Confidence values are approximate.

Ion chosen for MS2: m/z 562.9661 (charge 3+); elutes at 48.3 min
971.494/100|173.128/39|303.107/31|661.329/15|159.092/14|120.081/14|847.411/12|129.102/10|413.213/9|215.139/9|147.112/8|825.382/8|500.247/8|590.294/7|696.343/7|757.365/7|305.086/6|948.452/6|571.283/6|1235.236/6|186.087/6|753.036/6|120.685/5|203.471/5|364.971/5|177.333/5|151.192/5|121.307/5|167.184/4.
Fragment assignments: y1 +K at 147.112 | y3 +HE at 413.213 | y4 +S at 500.247 | y5 +A at 571.283 | y6 +W at 757.365 | y8 +LT at 971.494 | y1-H2O at 129.102 | int(LT) at 215.139 | immonium W at 159.092
Possible peptides:
  IMLMARLTWASHEK	90%
Mods: none
Monoisotopic mass: 1685.8746 Da
Intensity explained: 46%
Bonds covered: 6 of 13
Protein: Protein S100-A9 (S100A9, P06702)
Position in protein: 80-93
Species: Homo sapiens

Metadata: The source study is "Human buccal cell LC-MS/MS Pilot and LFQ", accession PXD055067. Origin (species): Homo sapiens. Recorded for this sample: material: buccal epithelial cells; clinical group: healthy control. The protease used was trypsin. Spectra from Q Exactive HF-X, fragmentation method HCD.